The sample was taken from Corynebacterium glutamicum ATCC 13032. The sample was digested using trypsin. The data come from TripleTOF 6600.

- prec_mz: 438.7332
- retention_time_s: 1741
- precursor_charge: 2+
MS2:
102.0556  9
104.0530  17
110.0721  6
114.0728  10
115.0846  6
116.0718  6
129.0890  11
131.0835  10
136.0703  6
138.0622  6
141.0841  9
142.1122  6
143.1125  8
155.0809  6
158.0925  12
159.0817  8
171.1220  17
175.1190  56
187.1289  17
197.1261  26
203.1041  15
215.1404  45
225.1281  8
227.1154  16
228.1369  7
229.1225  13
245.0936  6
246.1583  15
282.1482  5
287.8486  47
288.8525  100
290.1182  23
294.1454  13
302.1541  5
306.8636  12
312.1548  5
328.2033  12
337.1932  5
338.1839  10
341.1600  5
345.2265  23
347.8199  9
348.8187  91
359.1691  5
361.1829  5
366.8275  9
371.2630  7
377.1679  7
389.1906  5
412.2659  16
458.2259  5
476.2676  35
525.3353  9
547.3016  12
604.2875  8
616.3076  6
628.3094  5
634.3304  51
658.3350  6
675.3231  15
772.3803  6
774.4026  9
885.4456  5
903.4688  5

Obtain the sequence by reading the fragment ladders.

A precursor at m/z 438.7332 with charge 2+ means a neutral mass of 875.452 Da.

y series from the C-terminal end, starting value H2O + H+ (19.018):
y1 175.1190: +156.1012 = R
y2 246.1583: +71.0393 = A
y3 345.2265: +99.0682 = V
y4 476.2676: +131.0411 = M
y5 547.3016: +71.0340 = A
y6 634.3304: +87.0288 = S
Whole peptide (MH+) minus the last y ion: 242.13 = tentatively E + L/I, or K + N, order unknown

These singly charged ions give only part of the sequence: {242.13}SAMVAR.

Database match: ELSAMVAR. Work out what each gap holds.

EL weighs 242.127, for the gap of 242.13.
Total: 875.453 Da calculated, 875.452 Da from the precursor.

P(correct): 99%
Peak identities: 102.06 [a1], 104.05 [immonium M], 158.09 [y1-NH3], 175.12 [y1], 215.14 [a2], 246.16 [y2], 290.12 [int SAM], 302.15 [int AMV], 312.15 [b3-H2O], 328.20 [y3-NH3], 345.23 [y3], 476.27 [y4], 547.30 [y5], 634.33 [y6]